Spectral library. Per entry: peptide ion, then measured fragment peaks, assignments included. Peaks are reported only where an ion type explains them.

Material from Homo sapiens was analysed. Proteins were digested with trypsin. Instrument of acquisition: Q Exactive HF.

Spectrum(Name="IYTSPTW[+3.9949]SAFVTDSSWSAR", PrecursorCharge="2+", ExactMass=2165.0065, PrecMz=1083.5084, peaks=[
    (120.081,188,"F immonium"),
    (136.076,493,"Y immonium"),
    (171.114,99,"internal PT-CO"),
    (175.120,339,"y1"),
    (185.093,104,"internal SP"),
    (199.108,152,"internal PT"),
    (249.160,548,"a2"),
    (277.155,496,"b2"),
    (333.189,86,"y3"),
    (360.193,224,"b3-H2O"),
    (378.203,150,"b3"),
    (389.183,335,"internal PTW[+3.9949]"),
    (447.226,172,"b4-H2O"),
    (476.217,121,"internal SPTW[+3.9949]"),
    (693.330,550,"y6"),
    (694.325,203,"internal PTW[+3.9949]SAF"),
    (808.359,254,"y7"),
    (851.396,145,"y15++"),
    (909.407,825,"y8"),
    (1008.474,619,"y9"),
    (1155.543,913,"y10"),
    (1226.582,754,"y11"),
    (1313.611,966,"y12"),
    (1503.679,359,"y13"),
    (1604.743,241,"y14"),
    (1683.780,96,"y15-H2O"),
    (1701.792,999,"y15"),
    (1788.819,209,"y16")
])
Confidence: 0.90

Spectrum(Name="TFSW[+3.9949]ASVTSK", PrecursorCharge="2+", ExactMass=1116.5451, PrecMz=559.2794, peaks=[
    (120.081,420,"F immonium"),
    (129.102,272,"y1-H2O"),
    (130.086,73,"y1-NH3"),
    (147.113,134,"y1"),
    (159.092,38,"W immonium"),
    (173.129,33,"internal VT-CO"),
    (183.114,37,"internal VT-H2O"),
    (187.108,38,"internal SV"),
    (201.123,76,"internal VT"),
    (207.113,27,"internal FS-CO"),
    (216.136,23,"y2-H2O"),
    (221.128,999,"a2"),
    (234.146,73,"y2"),
    (235.108,25,"internal FS"),
    (249.124,166,"b2"),
    (278.114,59,"internal SW[+3.9949]"),
    (335.193,139,"y3"),
    (349.152,42,"internal SW[+3.9949]A"),
    (434.262,50,"y4"),
    (521.294,111,"y5"),
    (592.331,142,"y6"),
    (765.382,28,"y7-NH3"),
    (782.399,65,"y7"),
    (851.429,67,"y8-H2O"),
    (869.436,359,"y8")
])
Confidence: 0.90